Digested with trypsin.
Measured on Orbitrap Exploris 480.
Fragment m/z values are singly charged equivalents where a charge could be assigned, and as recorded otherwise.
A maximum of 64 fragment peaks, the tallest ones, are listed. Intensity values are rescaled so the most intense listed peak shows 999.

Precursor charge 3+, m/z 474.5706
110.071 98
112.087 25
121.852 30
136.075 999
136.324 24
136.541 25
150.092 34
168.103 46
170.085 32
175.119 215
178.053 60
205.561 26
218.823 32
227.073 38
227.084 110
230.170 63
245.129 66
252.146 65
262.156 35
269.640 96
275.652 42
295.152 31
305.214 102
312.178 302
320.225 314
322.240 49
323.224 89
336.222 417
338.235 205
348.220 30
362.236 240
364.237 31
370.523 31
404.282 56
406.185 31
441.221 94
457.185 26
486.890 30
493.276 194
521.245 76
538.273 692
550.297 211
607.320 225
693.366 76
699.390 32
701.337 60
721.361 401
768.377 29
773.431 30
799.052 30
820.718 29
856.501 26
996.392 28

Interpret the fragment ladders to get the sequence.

For the precursor at m/z 474.5706 in charge state 3+, the neutral mass is 1420.690 Da.

y ladder, read from the C-terminal end, beginning with water plus a proton (19.018):
y1 175.119: +156.101 = R
y2 312.178: +137.059 = H
y3 441.221: +129.043 = E
y4 538.273: +97.052 = P
y5 701.337: +163.064 = Y
What remains between the final y ion and the whole peptide (MH+)? 720.36 = an unassigned stretch

The b series is read from the N-terminus and starts from a proton (1.007):
b1 362.236: +361.229 = G with the terminal +304.21
b2 493.276: +131.040 = M
b3 550.297: +57.021 = G
b4 607.320: +57.023 = G
b5 721.361: +114.041 = N

The sequence assigned to this spectrum is (tmtpro)-GMGGNYPEHR, and its computed mass is 1420.684 Da.

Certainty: near certain, 99%
Annotated peaks: 110.071 immonium H; 112.087 immonium R-NH3; 136.075 immonium Y; 175.119 y1; 269.640 y4(2+); 295.152 y2-NH3; 305.214 intact tag; 312.178 y2; 362.236 b1; 441.221 y3; 493.276 b2; 521.245 y4-NH3; 538.273 y4; 550.297 b3; 607.320 b4; 693.366 a5; 701.337 y5; 721.361 b5